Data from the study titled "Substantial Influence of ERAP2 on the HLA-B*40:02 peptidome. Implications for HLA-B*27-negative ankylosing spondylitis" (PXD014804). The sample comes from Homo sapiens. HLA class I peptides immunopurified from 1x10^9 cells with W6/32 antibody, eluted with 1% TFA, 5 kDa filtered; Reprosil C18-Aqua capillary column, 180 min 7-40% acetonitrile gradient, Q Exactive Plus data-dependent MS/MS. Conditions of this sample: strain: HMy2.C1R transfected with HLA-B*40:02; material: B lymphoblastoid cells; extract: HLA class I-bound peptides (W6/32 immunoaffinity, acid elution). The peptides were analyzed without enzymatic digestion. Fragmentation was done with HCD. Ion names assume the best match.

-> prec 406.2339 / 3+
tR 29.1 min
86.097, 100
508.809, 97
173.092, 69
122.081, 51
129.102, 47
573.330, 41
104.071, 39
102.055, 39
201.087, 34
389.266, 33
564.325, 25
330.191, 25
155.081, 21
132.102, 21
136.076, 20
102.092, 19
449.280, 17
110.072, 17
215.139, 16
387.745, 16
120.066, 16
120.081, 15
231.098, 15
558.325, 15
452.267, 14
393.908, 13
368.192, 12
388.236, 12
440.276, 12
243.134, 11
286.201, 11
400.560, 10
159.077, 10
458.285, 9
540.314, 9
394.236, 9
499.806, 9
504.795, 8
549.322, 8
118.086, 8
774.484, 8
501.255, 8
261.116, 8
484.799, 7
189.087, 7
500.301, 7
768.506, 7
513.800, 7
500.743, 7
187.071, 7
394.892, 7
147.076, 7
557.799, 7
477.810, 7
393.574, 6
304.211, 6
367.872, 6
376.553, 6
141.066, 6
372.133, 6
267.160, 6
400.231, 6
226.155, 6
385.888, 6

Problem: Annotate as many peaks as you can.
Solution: y1 = 120.066; y6 = 774.484; y6²⁺ = 387.745; y7²⁺ = 452.267; y8²⁺ = 508.809; y9²⁺ = 573.330; b2 = 201.087; b8²⁺ = 484.799; b9²⁺ = 549.322; y1-H2O = 102.055; y2-H2O = 231.098; y8-H2O²⁺ = 499.806; y8-NH3²⁺ = 500.301; y9-H2O²⁺ = 564.325; b9-H2O²⁺ = 540.314; a2 = 173.092; precursor-H2O³⁺ = 400.231; precursor-NH3³⁺ = 400.560; int EL-CO = 215.139; int EL = 243.134; imm. L/I = 86.097

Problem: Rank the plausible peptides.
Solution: AELEKRLKET (very high)

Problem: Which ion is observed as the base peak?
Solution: The signal at m/z 86.097 corresponds to imm. L/I, namely the immonium ion of leucine or isoleucine.